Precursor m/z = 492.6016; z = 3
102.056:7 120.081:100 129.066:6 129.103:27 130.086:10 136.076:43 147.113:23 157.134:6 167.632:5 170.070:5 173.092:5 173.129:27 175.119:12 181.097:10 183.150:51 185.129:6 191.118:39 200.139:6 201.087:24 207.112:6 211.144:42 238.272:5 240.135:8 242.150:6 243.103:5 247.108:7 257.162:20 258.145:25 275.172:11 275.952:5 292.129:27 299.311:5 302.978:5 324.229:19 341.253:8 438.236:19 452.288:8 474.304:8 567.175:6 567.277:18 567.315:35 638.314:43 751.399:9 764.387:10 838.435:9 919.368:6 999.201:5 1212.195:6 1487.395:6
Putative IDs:
- PIIQDASLAEYQK	confident, 99%
Mods: none | Precursor mass error: +11.0 ppm | Share of listed intensity explained: 62% | Bond coverage: 11 of 12 | Protein: Molybdopterin oxidoreductase (MYP_4752, A0A098LMC4) | Observed mass: 1474.783 Da | Order taken from the database: P1-I2
Assigned peaks: 102.056: immonium E | 129.103: y1-H2O | 130.086: y1-NH3 | 136.076: immonium Y | 147.113: y1 | 157.134: internal-LA-CO | 173.092: internal-AE-CO | 183.150: a2 | 185.129: internal-LA | 201.087: internal-AE | 211.144: b2 | 242.150: internal-IQ | 257.162: y2-H2O | 258.145: y2-NH3 | 275.172: y2 | 292.129: internal-YQ | 324.229: b3 | 438.236: y3 | 452.288: b4 | 567.277: y4 | 567.315: b5 | 638.314: y5 | 751.399: y6 | 838.435: y7

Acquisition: The study's record names Cytophaga hutchinsonii and Sporocytophaga myxococcoides. Sample conditions: strain: DSM11118; extract: inner membrane fraction; medium: McBride minimal medium. Protease for the digest: trypsin. Mass spectrometer Q Exactive, fragmentation HCD.